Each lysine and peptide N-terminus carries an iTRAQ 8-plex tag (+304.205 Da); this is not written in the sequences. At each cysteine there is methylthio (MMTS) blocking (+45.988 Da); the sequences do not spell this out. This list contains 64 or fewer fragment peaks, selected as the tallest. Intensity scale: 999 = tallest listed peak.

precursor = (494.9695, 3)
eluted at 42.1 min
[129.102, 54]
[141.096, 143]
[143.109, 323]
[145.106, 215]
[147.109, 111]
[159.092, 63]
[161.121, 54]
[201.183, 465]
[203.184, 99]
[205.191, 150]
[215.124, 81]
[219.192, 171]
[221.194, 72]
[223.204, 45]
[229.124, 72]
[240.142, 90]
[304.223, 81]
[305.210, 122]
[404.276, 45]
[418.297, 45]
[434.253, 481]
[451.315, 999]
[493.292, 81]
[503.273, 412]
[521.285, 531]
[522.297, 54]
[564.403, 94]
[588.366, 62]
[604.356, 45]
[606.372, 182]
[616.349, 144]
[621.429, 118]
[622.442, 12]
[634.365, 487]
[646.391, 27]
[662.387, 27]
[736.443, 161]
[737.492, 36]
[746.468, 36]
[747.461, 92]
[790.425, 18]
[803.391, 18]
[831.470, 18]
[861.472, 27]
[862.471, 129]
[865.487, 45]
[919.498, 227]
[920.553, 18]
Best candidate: ESLIDGIK, probability 80%; or ESILDGLK, probability 20%
Measured neutral mass: 1481.887 Da
Ions assigned (top candidate): 305.210 is cleaved tag | 434.253 is b1 | 451.315 is y1 | 493.292 is a2 | 503.273 is b2-H2O | 521.285 is b2 | 564.403 is y2 | 606.372 is a3 | 616.349 is b3-H2O | 621.429 is y3 | 634.365 is b3 | 736.443 is y4 | 747.461 is b4 | 862.471 is b5 | 919.498 is b6

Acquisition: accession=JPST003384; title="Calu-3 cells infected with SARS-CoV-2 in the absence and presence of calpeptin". Species of origin: Homo sapiens. The enzyme used for digestion was trypsin. Spectra were acquired on TripleTOF 5600.